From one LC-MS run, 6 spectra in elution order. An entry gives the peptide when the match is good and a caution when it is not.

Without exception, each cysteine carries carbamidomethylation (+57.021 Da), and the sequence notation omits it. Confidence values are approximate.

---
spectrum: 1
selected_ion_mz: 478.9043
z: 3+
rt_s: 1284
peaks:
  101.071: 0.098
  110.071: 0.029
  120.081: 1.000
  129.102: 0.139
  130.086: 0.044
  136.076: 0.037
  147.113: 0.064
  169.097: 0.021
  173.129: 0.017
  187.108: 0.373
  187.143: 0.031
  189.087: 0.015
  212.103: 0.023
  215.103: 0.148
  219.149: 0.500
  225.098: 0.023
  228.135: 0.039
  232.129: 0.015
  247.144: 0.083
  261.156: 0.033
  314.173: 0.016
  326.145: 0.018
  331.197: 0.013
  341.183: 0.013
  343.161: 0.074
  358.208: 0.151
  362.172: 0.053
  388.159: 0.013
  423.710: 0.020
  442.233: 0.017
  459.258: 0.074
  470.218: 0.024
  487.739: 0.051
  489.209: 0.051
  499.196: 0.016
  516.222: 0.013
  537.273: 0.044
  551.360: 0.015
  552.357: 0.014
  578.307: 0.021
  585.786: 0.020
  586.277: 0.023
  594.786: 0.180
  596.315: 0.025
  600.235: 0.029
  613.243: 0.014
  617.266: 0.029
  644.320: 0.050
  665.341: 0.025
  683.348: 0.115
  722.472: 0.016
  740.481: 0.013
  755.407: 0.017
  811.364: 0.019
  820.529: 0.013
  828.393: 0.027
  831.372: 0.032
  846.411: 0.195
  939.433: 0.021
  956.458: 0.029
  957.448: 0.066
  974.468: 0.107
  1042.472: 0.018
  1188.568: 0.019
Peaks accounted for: 147.113: y1 +K, 261.156: y2 +N, 358.208: y3 +P, 459.258: y4 +T, 596.315: y5 +H, 683.348: y6 +S, 846.411: y7 +Y, 423.710: y7++, 974.468: y8 +Q, 487.739: y8++, 537.273: y9++ +V, 1188.568: y10 +D, 594.786: y10++, 644.320: y11++ +V, 247.144: b2 +FV, 362.172: b3 +D, 129.102: y1-H2O, 130.086: y1-NH3, 341.183: y3-NH3, 442.233: y4-NH3, 578.307: y5-H2O, 665.341: y6-H2O, 828.393: y7-H2O, 956.458: y8-H2O, 957.448: y8-NH3, 585.786: y10-H2O++, 586.277: y10-NH3++, 219.149: a2, 187.108: int(VD-CO), 212.103: int(PN), 215.103: int(VD), 225.098: int(SH), 228.135: int(VQ), 314.173: int(VDV), 326.145: int(SHT), 343.161: int(DVQ), 388.159: int(YSH), 489.209: int(YSHT), 516.222: int(QYSH), 101.071: Q immonium, 110.071: H immonium, 120.081: F immonium, 136.076: Y immonium
Call: FVDVQYSHTPNK
ID confidence: 99%
Monoisotopic mass: 1433.6939 Da; Explained intensity: 91%

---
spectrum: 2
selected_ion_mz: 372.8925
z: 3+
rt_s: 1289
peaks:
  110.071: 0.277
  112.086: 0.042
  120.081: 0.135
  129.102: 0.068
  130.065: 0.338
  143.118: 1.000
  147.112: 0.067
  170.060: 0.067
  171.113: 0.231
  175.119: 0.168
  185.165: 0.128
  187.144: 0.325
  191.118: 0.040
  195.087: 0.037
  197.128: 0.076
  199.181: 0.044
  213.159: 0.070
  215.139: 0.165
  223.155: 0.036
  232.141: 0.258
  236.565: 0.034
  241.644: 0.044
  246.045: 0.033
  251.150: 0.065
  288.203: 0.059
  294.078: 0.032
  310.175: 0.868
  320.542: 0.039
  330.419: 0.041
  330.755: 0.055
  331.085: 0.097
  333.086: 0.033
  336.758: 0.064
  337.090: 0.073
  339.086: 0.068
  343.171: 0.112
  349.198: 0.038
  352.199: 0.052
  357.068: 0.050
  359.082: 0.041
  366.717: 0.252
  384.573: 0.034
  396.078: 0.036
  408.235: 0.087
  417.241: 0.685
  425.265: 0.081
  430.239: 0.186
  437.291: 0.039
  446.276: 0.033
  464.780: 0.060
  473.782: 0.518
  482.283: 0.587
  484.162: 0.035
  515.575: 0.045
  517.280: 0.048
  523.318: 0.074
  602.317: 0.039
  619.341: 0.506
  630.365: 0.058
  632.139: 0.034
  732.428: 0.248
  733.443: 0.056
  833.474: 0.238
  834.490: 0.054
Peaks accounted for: 175.119: y1 +R, 288.203: y2 +L, 425.265: y3 +H, 482.283: y4 +G, 241.644: y4++, 619.341: y5 +H, 310.175: y5++, 732.428: y6 +L, 366.717: y6++, 833.474: y7 +T, 417.241: y7++, 473.782: y8++ +I, 523.318: y9++ +V, 171.113: b2 +AV, 408.235: y3-NH3, 602.317: y5-NH3, 464.780: y8-H2O++, 143.118: a2, 185.165: int(VI-CO), 187.144: int(IT-CO), 195.087: int(HG), 197.128: int(IT-H2O), 213.159: int(VI), 215.139: int(IT), 223.155: int(LH-CO), 251.150: int(LH), 352.199: int(TLH), 110.071: H immonium, 112.086: R-NH3 immonium
Call: AVITLHGHLR
ID confidence: 99%
Monoisotopic mass: 1115.6564 Da; Explained intensity: 74%

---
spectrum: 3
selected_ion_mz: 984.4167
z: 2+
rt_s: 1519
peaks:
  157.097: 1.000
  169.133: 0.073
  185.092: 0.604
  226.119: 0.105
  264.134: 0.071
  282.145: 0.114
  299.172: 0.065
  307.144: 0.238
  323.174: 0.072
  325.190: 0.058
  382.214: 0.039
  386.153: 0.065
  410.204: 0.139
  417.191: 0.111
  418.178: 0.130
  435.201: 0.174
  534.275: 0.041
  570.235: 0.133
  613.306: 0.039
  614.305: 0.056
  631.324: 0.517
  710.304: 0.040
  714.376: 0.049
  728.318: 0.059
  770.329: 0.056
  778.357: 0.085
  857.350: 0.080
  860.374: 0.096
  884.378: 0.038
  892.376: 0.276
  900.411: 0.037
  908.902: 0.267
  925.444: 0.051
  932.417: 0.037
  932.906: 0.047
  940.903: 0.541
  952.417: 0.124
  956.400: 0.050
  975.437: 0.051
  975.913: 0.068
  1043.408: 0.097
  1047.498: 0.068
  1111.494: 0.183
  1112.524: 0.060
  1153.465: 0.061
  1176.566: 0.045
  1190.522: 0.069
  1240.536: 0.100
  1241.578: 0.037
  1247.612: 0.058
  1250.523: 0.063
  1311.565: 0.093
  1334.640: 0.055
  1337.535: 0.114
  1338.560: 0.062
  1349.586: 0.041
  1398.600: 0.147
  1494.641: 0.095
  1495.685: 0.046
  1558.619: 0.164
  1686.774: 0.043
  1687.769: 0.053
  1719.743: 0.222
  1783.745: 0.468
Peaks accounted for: 307.144: y2 +CK, 435.201: y3 +Q, 534.275: y4 +V, 631.324: y5 +P, 778.357: y6 +M[Oxidation], 1111.494: y9 +GEF, 1240.536: y10 +E, 1311.565: y11 +A, 1398.600: y12 +S, 1558.619: y13 +C, 1783.745: y15 +PQ, 892.376: y15++, 940.903: y16++ +P, 185.092: b2 +SP, 282.145: b3 +P, 410.204: b4 +Q, 570.235: b5 +C, 857.350: b8 +SAE, 1043.408: b10 +GE, 417.191: y3-H2O, 418.178: y3-NH3, 614.305: y5-NH3, 1047.498: y9-CH4SO, 1494.641: y13-CH4SO, 1719.743: y15-CH4SO, 860.374: y15-CH4SO++, 908.902: y16-CH4SO++, 264.134: b3-H2O, 157.097: a2, 952.417: precursor-CH4SO++, 975.913: precursor-NH3++, 226.119: int(PQ), 323.174: int(PPQ), 325.190: int(PVQ)
Call: SPPQCSAEGEFM[Oxidation]PVQCK
ID confidence: 99%
Monoisotopic mass: 1966.8223 Da; Explained intensity: 81%

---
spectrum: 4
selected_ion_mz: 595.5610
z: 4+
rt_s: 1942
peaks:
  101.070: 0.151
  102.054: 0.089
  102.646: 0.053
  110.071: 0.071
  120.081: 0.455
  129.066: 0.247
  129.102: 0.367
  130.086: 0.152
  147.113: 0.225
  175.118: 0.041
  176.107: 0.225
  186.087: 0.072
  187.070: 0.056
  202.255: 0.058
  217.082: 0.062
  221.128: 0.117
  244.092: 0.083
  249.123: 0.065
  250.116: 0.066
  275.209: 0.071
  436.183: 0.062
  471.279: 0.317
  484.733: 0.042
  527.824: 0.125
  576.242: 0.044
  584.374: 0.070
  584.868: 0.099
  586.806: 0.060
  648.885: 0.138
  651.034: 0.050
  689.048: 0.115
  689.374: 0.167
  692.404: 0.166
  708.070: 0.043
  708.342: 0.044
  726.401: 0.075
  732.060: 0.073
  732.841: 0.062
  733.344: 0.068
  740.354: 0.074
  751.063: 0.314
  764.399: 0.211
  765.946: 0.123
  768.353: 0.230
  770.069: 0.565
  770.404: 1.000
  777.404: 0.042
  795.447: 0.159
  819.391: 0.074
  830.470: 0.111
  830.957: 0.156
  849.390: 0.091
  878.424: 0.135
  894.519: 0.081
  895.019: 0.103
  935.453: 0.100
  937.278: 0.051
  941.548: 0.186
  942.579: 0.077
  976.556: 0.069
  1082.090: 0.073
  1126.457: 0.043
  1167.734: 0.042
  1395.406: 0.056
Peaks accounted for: 147.113: y1 +K, 275.209: y2 +K, 941.548: y8, 471.279: y8++, 527.824: y9++ +L, 1167.734: y10 +L, 584.374: y10++, 648.885: y11++ +E, 692.404: y12++ +S, 765.946: y13++ +F, 830.470: y14++ +E, 894.519: y15++ +K, 651.034: y16+++ +Y, 689.048: y17+++ +N, 732.060: y18+++ +E, 751.063: y19+++ +G, 770.069: y20+++ +G, 129.066: b2 +AG, 186.087: b3 +G, 849.390: b8, 129.102: y1-H2O, 130.086: y1-NH3, 101.070: a2, 217.082: int(SE), 244.092: int(EN), 102.054: E immonium, 120.081: F immonium, 770.404: y20+++ isotope, 895.019: y15++ isotope
Call: AGGENYKEFSELLPN[Deamidated]RQGLKK
ID confidence: 60%
Other possibilities: AGGENYKEFSELLPNRQ[Deamidated]GLKK [40%]

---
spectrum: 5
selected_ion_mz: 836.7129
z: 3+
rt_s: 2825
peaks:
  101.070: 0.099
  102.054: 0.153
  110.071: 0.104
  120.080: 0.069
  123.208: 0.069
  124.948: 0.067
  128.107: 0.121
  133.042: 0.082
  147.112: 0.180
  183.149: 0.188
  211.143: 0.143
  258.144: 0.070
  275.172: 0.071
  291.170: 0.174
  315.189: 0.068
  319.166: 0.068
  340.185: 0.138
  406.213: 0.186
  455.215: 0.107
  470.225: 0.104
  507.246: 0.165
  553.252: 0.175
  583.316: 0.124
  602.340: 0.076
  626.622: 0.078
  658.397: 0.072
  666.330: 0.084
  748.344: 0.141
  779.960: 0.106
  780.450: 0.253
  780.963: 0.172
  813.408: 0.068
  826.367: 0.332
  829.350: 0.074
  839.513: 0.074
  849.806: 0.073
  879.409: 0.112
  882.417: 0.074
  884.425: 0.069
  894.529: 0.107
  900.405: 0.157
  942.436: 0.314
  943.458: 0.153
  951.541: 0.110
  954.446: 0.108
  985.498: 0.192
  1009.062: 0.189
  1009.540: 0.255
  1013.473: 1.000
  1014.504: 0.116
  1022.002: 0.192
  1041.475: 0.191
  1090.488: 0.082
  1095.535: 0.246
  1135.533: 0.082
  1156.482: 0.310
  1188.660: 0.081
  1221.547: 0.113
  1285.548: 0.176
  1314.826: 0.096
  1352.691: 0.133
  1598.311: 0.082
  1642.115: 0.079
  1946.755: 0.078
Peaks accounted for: 147.112: y1 +K, 275.172: y2 +Q, 406.213: y3 +M, 553.252: y4 +M[Oxidation], 666.330: y5 +L, 826.367: y6 +C, 1156.482: y9 +DSQ, 748.344: y12++ +PLE, 211.143: b2 +LP, 813.408: b6, 942.436: b7 +E, 1013.473: b8 +A, 258.144: y2-NH3, 183.149: a2, 340.185: int(PLE), 455.215: int(PLED), 829.350: int(PWWETE), 101.070: Q immonium, 102.054: E immonium, 133.042: C(cam) immonium
Call: LPWWETEAPLEDSQCLM[Oxidation]MQK
ID confidence: 95%
Monoisotopic mass: 2507.1171 Da; Explained intensity: 42%

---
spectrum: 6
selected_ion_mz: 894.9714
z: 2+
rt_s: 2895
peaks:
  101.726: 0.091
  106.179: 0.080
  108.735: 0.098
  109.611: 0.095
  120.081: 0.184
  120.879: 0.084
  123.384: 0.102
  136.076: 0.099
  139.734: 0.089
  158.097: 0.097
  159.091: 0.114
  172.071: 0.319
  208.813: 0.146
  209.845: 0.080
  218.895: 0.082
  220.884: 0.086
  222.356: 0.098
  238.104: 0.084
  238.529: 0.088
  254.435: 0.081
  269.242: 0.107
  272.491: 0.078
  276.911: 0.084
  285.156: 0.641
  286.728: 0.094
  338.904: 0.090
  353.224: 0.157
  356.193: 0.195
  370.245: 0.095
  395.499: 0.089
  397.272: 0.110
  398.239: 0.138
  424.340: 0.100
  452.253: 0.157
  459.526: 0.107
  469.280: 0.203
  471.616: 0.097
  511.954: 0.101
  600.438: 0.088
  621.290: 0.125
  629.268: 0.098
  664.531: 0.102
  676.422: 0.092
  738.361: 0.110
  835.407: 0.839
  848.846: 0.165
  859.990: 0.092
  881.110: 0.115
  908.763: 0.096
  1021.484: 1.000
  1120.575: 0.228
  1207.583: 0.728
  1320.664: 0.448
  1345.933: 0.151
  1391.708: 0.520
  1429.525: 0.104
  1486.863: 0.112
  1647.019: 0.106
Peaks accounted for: 738.361: y6, 835.407: y7 +P, 1021.484: y8 +W, 1207.583: y10 +SV, 1320.664: y11 +L, 1391.708: y12 +A, 172.071: b2 +GN, 285.156: b3 +L, 398.239: b4 +I, 469.280: b5 +A, 452.253: b5-NH3, 370.245: a4, 136.076: Y immonium, 159.091: W immonium
Call: GNLIALSVWPGTYQNR
ID confidence: 99%
Monoisotopic mass: 1787.9319 Da; Explained intensity: 53%

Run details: The material is from Homo sapiens. The digesting enzyme was trypsin. The fragments were produced by HCD.